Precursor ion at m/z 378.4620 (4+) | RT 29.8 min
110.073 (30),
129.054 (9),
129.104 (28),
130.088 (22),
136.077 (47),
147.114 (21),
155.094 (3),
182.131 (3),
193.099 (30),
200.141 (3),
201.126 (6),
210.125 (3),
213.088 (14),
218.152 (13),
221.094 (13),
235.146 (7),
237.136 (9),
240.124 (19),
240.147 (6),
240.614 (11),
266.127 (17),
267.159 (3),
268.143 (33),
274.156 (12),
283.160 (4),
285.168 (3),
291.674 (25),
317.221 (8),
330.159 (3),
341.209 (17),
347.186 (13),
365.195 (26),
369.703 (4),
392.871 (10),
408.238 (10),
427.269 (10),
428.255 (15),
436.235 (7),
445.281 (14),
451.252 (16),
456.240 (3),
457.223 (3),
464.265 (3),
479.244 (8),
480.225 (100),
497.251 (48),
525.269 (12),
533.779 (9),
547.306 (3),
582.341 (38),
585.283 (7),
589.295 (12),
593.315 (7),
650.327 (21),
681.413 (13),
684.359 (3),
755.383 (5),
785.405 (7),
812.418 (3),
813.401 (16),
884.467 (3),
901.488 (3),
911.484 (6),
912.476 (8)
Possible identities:
1) QRPDIGYVHQVAK | 99%
Modified residues: none; Chemical formula: C67H107N21O19; Calculated monoisotopic mass: 1509.8052 Da; Error: +9.0 ppm; Bonds covered: 9 of 12; Protein match: Serine/threonine-protein kinase Nek6 (NEK6, Q9HC98); Position in protein: 292-304; Stretches of unproven order: Q1-R2, P3-D4, G6-Y7
Assignments: imm(H) = 110.073; y1-18 = 129.104; y1-17 = 130.088; imm(Y) = 136.077; y1 = 147.114; int(GY-28) = 193.099; y2-18 = 200.141; y2-17 = 201.126; int(PD) = 213.088; y2 = 218.152; int(GY) = 221.094; int(VH) = 237.136; b4-18^2+ = 240.124; b4-17^2+ = 240.614; int(HQ) = 266.127; b2-18 = 267.159; b2-17 = 268.143; y5-17^2+ = 283.160; b2 = 285.168; y5^2+ = 291.674; y3 = 317.221; y6^2+ = 341.209; b3-17 = 365.195; y4-18 = 427.269; y4-17 = 428.255; int(HQVA) = 436.235; y4 = 445.281; y8^2+ = 451.252; b8-18^2+ = 456.240; int(GYVH) = 457.223; int(VHQV) = 464.265; b4-18 = 479.244; b4-17 = 480.225; b4 = 497.251; b9-17^2+ = 525.269; b9^2+ = 533.779; y5 = 582.341; b10-17^2+ = 589.295; b5-17 = 593.315; b6-17 = 650.327; y6 = 681.413; b7-18 = 812.418; b7-17 = 813.401; y8-17 = 884.467; b8-18 = 911.484

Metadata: Organism of origin: Homo sapiens. The method of fragmentation was HCD.